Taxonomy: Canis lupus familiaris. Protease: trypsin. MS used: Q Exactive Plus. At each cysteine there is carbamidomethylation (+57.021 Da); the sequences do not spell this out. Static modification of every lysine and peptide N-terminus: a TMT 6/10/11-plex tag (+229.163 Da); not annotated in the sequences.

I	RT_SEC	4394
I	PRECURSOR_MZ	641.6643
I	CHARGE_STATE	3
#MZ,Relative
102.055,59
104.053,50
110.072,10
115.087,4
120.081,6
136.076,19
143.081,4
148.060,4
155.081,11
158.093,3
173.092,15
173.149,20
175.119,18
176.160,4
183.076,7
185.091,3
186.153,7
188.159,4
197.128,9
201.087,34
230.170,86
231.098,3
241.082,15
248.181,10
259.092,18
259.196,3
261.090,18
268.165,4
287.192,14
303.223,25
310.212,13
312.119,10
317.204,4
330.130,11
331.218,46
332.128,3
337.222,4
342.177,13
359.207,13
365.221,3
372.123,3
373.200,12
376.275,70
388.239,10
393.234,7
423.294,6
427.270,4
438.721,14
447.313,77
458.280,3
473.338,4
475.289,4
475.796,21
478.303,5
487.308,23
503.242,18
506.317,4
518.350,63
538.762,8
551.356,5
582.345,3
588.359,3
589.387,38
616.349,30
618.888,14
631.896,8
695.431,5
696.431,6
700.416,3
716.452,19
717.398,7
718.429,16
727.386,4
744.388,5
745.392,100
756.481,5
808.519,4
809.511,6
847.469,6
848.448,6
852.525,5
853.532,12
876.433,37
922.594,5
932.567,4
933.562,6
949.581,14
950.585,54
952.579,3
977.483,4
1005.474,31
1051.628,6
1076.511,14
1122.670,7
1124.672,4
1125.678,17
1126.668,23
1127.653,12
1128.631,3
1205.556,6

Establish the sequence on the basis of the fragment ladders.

A precursor at m/z 641.6643 with charge 3+ means a neutral mass of 1921.971 Da.

From a start of water plus a proton (19.018), the y ions read from the C-terminal end:
y1 376.275: +357.257 = K(+229.16)
y2 447.313: +71.038 = A
y3 518.350: +71.037 = A
y4 589.387: +71.037 = A
y5 718.429: +129.042 = E
y6 847.469: +129.040 = E
From the last y ion to the intact peptide (MH+): 1075.51 = residues not identified by this step

Stepping through the b ions from the N-terminus, beginning from a proton (1.007):
b1 317.204: +316.197 = S with the terminal +229.16
b2 388.239: +71.035 = A
b3 487.308: +99.069 = V
b4 616.349: +129.041 = E
b5 745.392: +129.043 = E
b6 876.433: +131.041 = M
b7 1005.474: +129.041 = E
b8 1076.511: +71.037 = A
b9 1205.556: +129.045 = E

SAVEEMEAEEAAAK matches; calculated mass 1921.971 Da.

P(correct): 0.99
Peak identities:
* 102.06 = imm(E)
* 104.05 = imm(M)
* 230.17 = intact tag
* 312.12 = internal-EAE-H2O
* 317.20 = b1
* 330.13 = internal-EAE
* 332.13 = internal-MEA
* 376.28 = y1
* 388.24 = b2
* 447.31 = y2
* 487.31 = b3
* 518.35 = y3
* 588.36 = a4
* 589.39 = y4
* 616.35 = b4
* 700.42 = y5-H2O
* 717.40 = a5
* 718.43 = y5
* 727.39 = b5-H2O
* 745.39 = b5
* 847.47 = y6
* 876.43 = b6
* 977.48 = a7
* 1005.47 = b7
* 1076.51 = b8
* 1205.56 = b9